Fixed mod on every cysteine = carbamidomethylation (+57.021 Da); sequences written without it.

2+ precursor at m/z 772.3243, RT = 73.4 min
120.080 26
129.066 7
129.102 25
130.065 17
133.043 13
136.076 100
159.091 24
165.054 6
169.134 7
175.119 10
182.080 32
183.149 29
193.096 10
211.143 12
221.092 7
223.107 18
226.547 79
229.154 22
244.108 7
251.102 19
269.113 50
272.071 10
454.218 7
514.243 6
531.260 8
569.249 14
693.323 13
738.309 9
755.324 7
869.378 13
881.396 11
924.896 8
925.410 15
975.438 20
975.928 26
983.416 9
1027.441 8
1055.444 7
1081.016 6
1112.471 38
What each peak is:
- y1, 182.080
- y2, 269.113
- b5, 569.249
- b6, 755.324
- b8, 869.378
- b9, 1055.444
- b10, 1112.471
- y2-H2O, 251.102
- b6-NH3, 738.309
- internal GY-CO, 193.096
- internal GY, 221.092
- internal WG, 244.108
- imm Y, 136.076
- imm W, 159.091
Proposed peptides:
1) VMNHSWGGWGYSY (0.99)
Modified residues: none; Chemical formula: C72H90N18O19S; Theoretical neutral mass: 1542.6350 Da; Error: -0.6 ppm; Matched intensity: 45%; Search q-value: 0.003; Stretches of unproven order: V1-S5

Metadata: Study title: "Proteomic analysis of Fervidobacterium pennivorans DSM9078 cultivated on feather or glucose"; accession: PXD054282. The sample was prepared from Fervidobacterium pennivorans DSM 9078. The sample: strain: DSM 9078; genome: CP003260. The enzyme used for digestion was trypsin. Acquired on Orbitrap Exploris 480.